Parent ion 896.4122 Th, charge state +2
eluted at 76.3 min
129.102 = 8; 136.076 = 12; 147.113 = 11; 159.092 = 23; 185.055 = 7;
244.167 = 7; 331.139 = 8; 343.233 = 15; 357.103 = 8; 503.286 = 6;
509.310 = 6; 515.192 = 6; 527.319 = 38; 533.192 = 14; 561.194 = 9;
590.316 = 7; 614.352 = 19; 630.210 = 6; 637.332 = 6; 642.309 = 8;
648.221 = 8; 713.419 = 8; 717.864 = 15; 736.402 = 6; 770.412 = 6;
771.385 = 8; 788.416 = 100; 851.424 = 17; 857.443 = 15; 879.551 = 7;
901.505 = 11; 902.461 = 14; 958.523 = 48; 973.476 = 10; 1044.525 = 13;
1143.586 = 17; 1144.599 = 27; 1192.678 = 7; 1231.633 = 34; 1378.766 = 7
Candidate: DDSGWSWGLPTSNLEK
Match probability: 99%
Elemental formula: C79H114N20O28
Monoisotopic mass: 1790.8111 Da
Explained intensity: 56%
Bond coverage: 8 of 15
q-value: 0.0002
Species: Segatella baroniae
Neutral mass: 1790.810 Da
Peak assignments: y1 (147.113), y4 (503.286), y5 (590.316), y7 (788.416), y8 (901.505), y9 (958.523), y10 (1144.599), y11 (1231.633), b5 (561.194), b6 (648.221), y1-H2O (129.102), y7-H2O (770.412), y7-NH3 (771.385), b4-H2O (357.103), b6-H2O (630.210), int. SGW (331.139), int. PTSNLE (642.309), Imm-W (159.092)

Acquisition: Derived from Segatella baroniae B14. Sample conditions: strain: B14; material: cells; medium: M2-B. Enzyme: trypsin. For these measurements the instrument was Q Exactive HF and fragmentation was done by HCD.